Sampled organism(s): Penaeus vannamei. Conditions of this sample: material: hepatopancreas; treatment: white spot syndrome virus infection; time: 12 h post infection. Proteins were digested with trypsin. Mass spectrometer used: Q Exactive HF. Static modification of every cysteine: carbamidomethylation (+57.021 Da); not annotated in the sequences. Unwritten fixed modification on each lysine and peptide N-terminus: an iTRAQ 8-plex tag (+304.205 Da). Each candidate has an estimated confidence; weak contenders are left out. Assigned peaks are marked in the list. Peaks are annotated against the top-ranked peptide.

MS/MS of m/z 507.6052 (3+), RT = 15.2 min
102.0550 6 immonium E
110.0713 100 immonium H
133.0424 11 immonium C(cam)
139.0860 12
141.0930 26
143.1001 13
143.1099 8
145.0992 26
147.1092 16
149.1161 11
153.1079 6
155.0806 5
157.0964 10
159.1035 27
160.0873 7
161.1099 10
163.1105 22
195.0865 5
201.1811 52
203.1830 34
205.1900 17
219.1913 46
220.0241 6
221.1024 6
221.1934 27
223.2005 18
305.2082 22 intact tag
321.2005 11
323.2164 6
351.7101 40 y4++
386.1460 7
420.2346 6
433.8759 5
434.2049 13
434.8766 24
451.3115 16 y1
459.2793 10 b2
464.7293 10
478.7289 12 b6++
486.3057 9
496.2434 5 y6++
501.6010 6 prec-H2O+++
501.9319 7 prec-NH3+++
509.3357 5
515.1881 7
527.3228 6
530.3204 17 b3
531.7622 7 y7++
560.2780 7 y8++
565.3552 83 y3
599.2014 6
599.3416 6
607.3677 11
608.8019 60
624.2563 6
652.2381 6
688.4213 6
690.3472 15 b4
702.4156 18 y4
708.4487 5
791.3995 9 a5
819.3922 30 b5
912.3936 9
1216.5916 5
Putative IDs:
#1 PGACEHGGK: very strong
Mods: only the fixed ones
Theoretical neutral mass: 1519.8027 Da
Mass error: -5.8 ppm
Cleavages seen: 7 of 8
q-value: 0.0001
Species: Penaeus vannamei
Order not fixed by the main ion series: none